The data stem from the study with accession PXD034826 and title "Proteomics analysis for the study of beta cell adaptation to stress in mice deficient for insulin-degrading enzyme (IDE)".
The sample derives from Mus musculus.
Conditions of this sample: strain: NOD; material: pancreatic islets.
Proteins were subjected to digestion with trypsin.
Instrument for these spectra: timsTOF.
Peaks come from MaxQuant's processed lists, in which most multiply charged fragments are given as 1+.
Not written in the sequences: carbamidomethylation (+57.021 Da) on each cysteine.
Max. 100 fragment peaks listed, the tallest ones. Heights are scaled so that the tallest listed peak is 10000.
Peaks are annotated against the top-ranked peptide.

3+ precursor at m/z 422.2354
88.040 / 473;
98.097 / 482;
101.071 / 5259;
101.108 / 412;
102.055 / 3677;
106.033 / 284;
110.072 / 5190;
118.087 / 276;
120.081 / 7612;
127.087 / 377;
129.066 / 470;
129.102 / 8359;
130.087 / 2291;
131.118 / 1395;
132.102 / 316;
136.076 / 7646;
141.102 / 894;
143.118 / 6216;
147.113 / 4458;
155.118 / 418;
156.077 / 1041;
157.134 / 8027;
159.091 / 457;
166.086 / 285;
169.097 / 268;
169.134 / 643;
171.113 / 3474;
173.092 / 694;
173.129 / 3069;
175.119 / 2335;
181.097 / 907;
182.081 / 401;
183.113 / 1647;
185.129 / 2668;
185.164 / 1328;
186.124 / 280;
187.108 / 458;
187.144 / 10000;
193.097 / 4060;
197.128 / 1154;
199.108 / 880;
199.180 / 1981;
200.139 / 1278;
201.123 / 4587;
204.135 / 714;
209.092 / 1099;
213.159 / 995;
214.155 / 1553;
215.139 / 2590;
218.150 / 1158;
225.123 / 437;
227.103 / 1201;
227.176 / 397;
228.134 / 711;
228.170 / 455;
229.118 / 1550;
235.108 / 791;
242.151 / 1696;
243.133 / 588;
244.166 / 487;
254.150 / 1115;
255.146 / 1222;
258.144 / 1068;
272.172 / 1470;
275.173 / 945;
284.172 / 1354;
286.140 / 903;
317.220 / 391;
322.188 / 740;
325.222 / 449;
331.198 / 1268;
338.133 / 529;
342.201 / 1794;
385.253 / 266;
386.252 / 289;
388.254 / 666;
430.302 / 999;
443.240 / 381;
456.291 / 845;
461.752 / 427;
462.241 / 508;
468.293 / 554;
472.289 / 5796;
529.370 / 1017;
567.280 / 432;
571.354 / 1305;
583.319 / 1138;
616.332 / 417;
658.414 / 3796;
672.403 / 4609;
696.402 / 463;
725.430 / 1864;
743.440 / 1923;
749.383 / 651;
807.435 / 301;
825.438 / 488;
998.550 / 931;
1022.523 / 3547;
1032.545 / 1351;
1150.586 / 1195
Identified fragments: y1 +K (147.113) | y2 +H (284.172) | y4 +AL (468.293) | y5 +D (583.319) | y6 +L (696.402) | y7 +E (825.438) | y8++ +P (461.752) | b2 +TL (215.139) | y1-H2O (129.102) | y1-NH3 (130.087) | y7-H2O (807.435) | y9-H2O (1032.545) | b2-H2O (197.128) | a2 (187.144) | imm(D) (88.040) | imm(Q) (101.071) | imm(K) (101.108) | imm(E) (102.055) | imm(H) (110.072)
Possible identities: {"TLQPELDALHK": 0.99}
Chemical formula: C56H93N15O18
Theoretical neutral mass: 1263.6823 Da
Backbone bonds with an ion: 8 of 10
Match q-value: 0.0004
Protein's organism: Mus musculus
Measured neutral mass: 1263.684 Da
Residues the ladder does not order: T1-L2, A8-L9